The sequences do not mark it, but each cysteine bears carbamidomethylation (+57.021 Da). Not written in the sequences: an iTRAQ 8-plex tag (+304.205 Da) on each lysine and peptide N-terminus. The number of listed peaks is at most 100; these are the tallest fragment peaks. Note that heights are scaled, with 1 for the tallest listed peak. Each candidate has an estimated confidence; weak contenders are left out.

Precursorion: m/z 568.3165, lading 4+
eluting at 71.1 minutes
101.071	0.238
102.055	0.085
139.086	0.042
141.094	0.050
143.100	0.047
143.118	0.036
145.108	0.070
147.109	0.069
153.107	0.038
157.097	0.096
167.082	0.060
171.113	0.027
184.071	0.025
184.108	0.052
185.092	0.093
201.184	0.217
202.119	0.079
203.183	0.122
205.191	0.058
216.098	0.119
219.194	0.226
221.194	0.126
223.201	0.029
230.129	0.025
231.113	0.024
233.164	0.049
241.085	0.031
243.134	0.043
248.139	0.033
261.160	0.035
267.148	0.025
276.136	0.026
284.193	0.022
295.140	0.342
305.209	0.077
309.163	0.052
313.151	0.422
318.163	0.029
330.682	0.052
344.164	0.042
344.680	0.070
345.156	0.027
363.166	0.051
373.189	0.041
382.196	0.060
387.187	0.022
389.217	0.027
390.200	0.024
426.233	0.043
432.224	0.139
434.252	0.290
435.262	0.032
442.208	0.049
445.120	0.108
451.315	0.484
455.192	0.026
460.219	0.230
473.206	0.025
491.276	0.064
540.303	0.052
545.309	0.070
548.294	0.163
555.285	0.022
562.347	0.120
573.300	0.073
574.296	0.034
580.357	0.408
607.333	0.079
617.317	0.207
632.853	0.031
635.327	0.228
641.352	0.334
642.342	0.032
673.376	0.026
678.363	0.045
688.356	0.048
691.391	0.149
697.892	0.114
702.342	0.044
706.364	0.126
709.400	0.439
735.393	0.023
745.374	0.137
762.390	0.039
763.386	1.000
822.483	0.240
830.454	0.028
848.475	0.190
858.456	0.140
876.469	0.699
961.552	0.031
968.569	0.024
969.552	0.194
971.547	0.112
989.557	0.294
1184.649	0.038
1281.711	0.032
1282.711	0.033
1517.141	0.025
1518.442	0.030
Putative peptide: EGGSAGLIPSQFLEEK - 99%
Modified residues: only the fixed ones; Formula: C87[13C]14H164N24[15N]2O32; Matched intensity: 78%; Backbone bonds with an ion: 14 of 15; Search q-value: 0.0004; Protein match: Protein associated with LIN7 2, MAGUK p55 family member (Pals2, B5DFE0); Stretches of unproven order: S10-Q11
Ions assigned: 451.315 [y1], 580.357 [y2], 709.400 [y3], 822.483 [y4], 969.552 [y5], 1184.649 [y7], 641.352 [y8++], 697.892 [y9++], 434.252 [b1], 491.276 [b2], 548.294 [b3], 635.327 [b4], 706.364 [b5], 763.386 [b6], 876.469 [b7], 989.557 [b8], 562.347 [y2-H2O], 691.391 [y3-H2O], 540.303 [y6-H2O++], 617.317 [b4-H2O], 688.356 [b5-H2O], 745.374 [b6-H2O], 858.456 [b7-H2O], 971.547 [b8-H2O], 607.333 [a4], 678.363 [a5], 735.393 [a6], 848.475 [a7], 961.552 [a8], 143.118 [GL-CO internal], 157.097 [PS-CO internal], 167.082 [PS-H2O internal], 171.113 [GL internal], 185.092 [PS internal], 216.098 [SQ internal], 233.164 [FL-CO internal], 243.134 [LE internal], 248.139 [QF-CO internal], 261.160 [FL internal], 276.136 [QF internal], 284.193 [GLI internal], 295.140 [PSQ-H2O internal], 313.151 [PSQ internal], 345.156 [SQF-H2O internal], 363.166 [SQF internal], 389.217 [QFL internal], 390.200 [FLE internal], 426.233 [IPSQ internal], 460.219 [PSQF internal], 573.300 [PSQFL internal], 702.342 [PSQFLE internal], 101.071 [imm. Q], 102.055 [imm. E], 305.209 [tag ion], 435.262 [b1 isotope], 574.296 [PSQFL internal isotope]

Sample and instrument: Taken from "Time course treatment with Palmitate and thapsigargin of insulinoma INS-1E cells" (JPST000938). Organism: Rattus rattus. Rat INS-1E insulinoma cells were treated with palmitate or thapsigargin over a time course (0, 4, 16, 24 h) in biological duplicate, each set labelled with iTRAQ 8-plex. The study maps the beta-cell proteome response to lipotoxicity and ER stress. Conditions of this sample: material: INS-1E insulinoma cells; strain: INS-1E. The digestion used trypsin. These are HCD spectra acquired on LTQ Orbitrap Velos.